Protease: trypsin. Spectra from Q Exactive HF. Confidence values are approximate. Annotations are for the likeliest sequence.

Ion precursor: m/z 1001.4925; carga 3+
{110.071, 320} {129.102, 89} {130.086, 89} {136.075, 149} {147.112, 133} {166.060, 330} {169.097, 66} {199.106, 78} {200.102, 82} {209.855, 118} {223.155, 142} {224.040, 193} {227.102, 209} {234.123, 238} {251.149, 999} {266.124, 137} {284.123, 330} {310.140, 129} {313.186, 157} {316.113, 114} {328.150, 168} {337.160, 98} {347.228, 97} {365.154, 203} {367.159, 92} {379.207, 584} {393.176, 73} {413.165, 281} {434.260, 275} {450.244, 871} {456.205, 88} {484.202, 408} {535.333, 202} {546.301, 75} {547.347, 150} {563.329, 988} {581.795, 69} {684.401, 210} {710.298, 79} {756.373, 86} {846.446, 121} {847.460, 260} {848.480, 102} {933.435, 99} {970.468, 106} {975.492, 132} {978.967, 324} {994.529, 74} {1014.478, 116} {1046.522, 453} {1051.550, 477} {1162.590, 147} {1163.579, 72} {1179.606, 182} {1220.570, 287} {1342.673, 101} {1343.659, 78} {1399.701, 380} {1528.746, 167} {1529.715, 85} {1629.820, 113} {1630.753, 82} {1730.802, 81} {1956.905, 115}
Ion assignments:
- 147.112: y1
- 347.228: y3
- 434.260: y4
- 547.347: y5
- 684.401: y6
- 847.460: y7
- 994.529: y8
- 1051.550: y9
- 1179.606: y10
- 1342.673: y11
- 1399.701: y12
- 1528.746: y13
- 1956.905: y17
- 978.967: y17++
- 1014.478: y18++
- 1220.570: y22++
- 251.149: b2
- 379.207: b3
- 450.244: b4
- 563.329: b5
- 846.446: b8
- 975.492: b9
- 1046.522: b10
- 129.102: y1-H2O
- 130.086: y1-NH3
- 1162.590: y10-NH3
- 581.795: y10-NH3++
- 756.373: y13-NH3++
- 970.468: y17-NH3++
- 546.301: b5-NH3
- 223.155: a2
- 535.333: a5
- 169.097: int. PA
- 199.106: int. PE-CO
- 200.102: int. QA
- 227.102: int. PE
- 266.124: int. HQ
- 284.123: int. PAD
- 310.140: int. PET-H2O
- 313.186: int. QAL
- 316.113: int. ADE
- 328.150: int. PET
- 337.160: int. HQA
- 413.165: int. PADE
- 484.202: int. PADEA
- 110.071: immonium H
- 136.075: immonium Y
ID: IHQALPADEAPETTEGYQGFYHLSSIK
How sure: firm, 99%
Other possibilities: none
Monoisotopic mass: 3001.4458 Da; Precursor mass error: +3.3 ppm; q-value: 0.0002; Precursor neutral mass: 3001.456 Da; Stretches of unproven order: I1-H2, P6-D8, P11-T14, S25-I26